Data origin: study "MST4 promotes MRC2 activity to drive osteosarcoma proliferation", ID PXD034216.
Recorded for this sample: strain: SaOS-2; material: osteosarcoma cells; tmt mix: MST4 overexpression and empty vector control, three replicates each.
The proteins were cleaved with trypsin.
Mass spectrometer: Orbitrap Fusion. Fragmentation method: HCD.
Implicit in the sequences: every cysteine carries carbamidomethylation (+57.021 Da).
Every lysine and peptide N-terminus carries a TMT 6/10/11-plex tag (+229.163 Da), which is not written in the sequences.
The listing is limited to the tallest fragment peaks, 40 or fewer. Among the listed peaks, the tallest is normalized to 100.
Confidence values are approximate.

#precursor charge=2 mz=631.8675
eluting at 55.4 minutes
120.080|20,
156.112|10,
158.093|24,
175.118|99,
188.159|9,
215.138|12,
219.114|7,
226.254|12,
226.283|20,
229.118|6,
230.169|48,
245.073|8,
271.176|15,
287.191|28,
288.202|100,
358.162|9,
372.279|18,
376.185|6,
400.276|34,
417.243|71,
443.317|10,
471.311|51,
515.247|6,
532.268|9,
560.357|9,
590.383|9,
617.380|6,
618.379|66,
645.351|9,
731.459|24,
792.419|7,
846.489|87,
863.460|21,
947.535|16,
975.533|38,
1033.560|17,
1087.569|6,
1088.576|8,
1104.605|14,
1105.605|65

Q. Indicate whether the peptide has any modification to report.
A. Negative.

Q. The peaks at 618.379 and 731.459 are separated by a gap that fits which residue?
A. Peak-to-peak difference 113.080; matches leucine or isoleucine (L/I), residue mass 113.084.

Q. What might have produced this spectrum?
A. GLAFLDELR
Certainty: 0.99

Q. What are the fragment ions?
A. {"288.202": "y2", "175.118": "y1", "846.489": "b6", "417.243": "y3", "618.379": "b4", "471.311": "b3", "230.169": "intact tag", "975.533": "b7", "400.276": "b2", "287.191": "b1", "731.459": "b5", "158.093": "y1-NH3", "863.460": "y7", "120.080": "F immonium", "372.279": "a2", "947.535": "a7", "271.176": "y2-NH3", "443.317": "a3", "532.268": "y4", "590.383": "a4", "358.162": "internal LDE", "645.351": "y5", "219.114": "internal AF", "792.419": "y6", "229.118": "internal LD", "376.185": "internal FLD", "515.247": "y4-NH3"}

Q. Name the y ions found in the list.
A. y1, y2, y3, y4, y5, y6 and y7.